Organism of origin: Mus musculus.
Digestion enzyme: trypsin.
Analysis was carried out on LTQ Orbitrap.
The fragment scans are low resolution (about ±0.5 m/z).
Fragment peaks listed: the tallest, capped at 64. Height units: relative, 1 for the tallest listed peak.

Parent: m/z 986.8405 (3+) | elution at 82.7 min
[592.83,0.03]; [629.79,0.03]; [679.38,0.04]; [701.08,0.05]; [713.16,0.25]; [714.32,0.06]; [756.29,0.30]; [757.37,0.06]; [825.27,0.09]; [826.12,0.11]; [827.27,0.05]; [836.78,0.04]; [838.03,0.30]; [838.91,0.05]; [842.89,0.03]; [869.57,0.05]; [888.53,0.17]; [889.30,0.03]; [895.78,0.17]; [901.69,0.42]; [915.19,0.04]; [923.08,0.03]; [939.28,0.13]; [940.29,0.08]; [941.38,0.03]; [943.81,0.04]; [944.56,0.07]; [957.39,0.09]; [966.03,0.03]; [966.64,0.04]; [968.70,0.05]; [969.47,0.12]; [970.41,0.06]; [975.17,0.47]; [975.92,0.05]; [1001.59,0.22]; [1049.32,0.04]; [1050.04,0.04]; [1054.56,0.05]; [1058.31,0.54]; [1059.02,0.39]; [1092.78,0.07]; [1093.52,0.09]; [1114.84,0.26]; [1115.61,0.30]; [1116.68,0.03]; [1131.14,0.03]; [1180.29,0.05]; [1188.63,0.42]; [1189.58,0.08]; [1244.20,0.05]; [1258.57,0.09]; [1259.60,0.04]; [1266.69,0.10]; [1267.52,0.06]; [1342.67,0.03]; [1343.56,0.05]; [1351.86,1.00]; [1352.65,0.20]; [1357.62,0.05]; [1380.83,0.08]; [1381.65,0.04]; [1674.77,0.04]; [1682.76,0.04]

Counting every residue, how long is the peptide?
Number of residues: 26.

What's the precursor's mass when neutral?
Mass (neutral) 2957.500 Da, computed as (m/z − 1.00728) × 3.

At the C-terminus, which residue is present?
Arginine (R)

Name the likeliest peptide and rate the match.
QQPTQFINPETPGYVGFANLPNQVHR[Label:13C(6)]
ID confidence: 0.99

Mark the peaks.
679.38 [y12(2+)]; 713.16 [b6-NH3]; 714.32 [b6-NH3 M+1]; 756.29 [y6]; 757.37 [y6 M+1]; 825.27 [b7-H2O]; 838.03 [y15(2+)]; 869.57 [y7]; 888.53 [y16(2+)]; 901.69 [y24(3+)]; 939.28 [b8-H2O]; 940.29 [b8-H2O M+1]; 957.39 [b8]; 1001.59 [y18(2+)]; 1058.31 [y19(2+)]; 1093.52 [b20-H2O(2+) or b20-NH3(2+)]; 1114.84 [y20(2+)]; 1188.63 [y21(2+)]; 1258.57 [y11]; 1259.60 [y11 M+1]; 1266.69 [b11-H2O]; 1351.86 [y24(2+)]; 1357.62 [y12]; 1380.83 [b25-H2O(2+)]; 1674.77 [y15]; 1682.76 [b15-H2O]

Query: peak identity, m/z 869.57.
The ion at m/z 869.57 is y7, corresponding to the last 7 residues (LPNQVHR), charge 1+.

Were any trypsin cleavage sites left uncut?
Zero missed sites.